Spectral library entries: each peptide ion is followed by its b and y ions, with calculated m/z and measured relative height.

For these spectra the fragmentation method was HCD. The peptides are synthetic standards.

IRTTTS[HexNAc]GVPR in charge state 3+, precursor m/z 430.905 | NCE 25
(175.119, 44) "y1"
(270.192, 37) "b2"
(272.172, 100) "y2"
(371.240, 17) "y3"
(428.262, 64) "y4"
(472.288, 11) "b4"
(573.336, 15) "b5"
(718.373, 14) "y5"

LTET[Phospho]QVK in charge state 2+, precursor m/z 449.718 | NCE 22
(147.113, 15) "y1"
(215.139, 54) "b2"
(246.181, 4) "y2"
(344.182, 3) "b3"
(374.240, 4) "y3"
(393.176, 16) "y6^2"
(555.254, 8) "y4"
(653.254, 2) "b5"
(684.296, 90) "y5"
(752.323, 5) "b6"
(785.344, 100) "y6"

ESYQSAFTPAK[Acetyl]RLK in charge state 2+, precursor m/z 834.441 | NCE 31
(147.113, 3) "y1"
(217.082, 9) "b2"
(380.145, 4) "b3"
(416.298, 12) "y3"
(508.204, 8) "b4"
(580.843, 3) "y10^2"
(586.404, 3) "y4"
(595.236, 5) "b5"
(644.872, 13) "y11^2"
(657.441, 4) "y5"
(666.273, 4) "b6"
(726.404, 10) "y12^2"
(754.493, 100) "y6"
(769.920, 4) "y13^2"
(855.541, 57) "y7"
(1002.609, 71) "y8"
(1073.647, 38) "y9"
(1160.679, 77) "y10"
(1288.737, 14) "y11"

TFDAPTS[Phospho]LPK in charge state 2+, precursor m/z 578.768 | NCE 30
(147.113, 19) "y1"
(244.166, 28) "y2"
(249.123, 73) "b2"
(357.250, 6) "y3"
(361.678, 9) "y6^2"
(364.150, 87) "b3"
(435.187, 13) "b4"
(524.248, 5) "y4"
(722.348, 61) "y6"
(793.386, 43) "y7"
(908.412, 100) "y8"
(1055.481, 4) "y9"

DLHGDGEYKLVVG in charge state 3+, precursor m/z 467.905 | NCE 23
(175.108, 15) "y2"
(229.118, 7) "b2"
(339.713, 2) "y6^2"
(362.648, 2) "b7^2"
(366.177, 3) "b3"
(508.228, 5) "b9^2"
(515.355, 3) "y5"
(538.226, 1) "b5"
(564.770, 33) "b10^2"
(595.247, 3) "b6"
(614.304, 100) "b11^2"
(663.838, 12) "b12^2"
(678.419, 4) "y6"
(724.290, 6) "b7"
(887.353, 6) "b8"
(1015.448, 4) "b9"
(1128.532, 1) "b10"